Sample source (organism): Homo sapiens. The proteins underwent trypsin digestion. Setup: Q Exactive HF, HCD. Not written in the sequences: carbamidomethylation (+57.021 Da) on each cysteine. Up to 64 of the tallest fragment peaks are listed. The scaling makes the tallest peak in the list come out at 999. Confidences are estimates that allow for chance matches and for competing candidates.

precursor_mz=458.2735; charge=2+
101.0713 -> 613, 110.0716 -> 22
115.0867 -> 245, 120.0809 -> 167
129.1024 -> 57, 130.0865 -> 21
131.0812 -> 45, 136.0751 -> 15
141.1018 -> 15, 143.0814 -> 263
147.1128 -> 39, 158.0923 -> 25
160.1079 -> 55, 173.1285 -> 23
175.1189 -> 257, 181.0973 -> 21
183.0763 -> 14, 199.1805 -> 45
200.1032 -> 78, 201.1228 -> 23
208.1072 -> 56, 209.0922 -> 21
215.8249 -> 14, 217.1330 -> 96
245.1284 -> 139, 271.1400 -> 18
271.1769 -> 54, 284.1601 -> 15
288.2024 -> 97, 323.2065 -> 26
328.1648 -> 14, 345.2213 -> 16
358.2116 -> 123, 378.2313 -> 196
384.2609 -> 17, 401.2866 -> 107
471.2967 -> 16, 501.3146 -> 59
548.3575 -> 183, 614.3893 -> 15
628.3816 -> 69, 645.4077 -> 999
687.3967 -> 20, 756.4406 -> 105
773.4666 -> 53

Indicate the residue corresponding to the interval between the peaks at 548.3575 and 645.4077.
The residue matching the gap of 97.0502 is proline (P), residue mass 97.0528.

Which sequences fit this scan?
AAQPFLLR (99%)

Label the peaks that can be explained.
y1: 175.1189
y2: 288.2024
y3: 401.2866
y4: 548.3575
y5: 645.4077
y5++: 323.2065
y6: 773.4666
b2: 143.0814
b3: 271.1400
y1-NH3: 158.0923
y2-NH3: 271.1769
y3-NH3: 384.2609
y5-NH3: 628.3816
y6-NH3: 756.4406
a2: 115.0867
internal-AQ: 200.1032
internal-PF-CO: 217.1330
internal-PF: 245.1284
internal-PFL: 358.2116
internal-PFLL: 471.2967
imm(Q): 101.0713
imm(F): 120.0809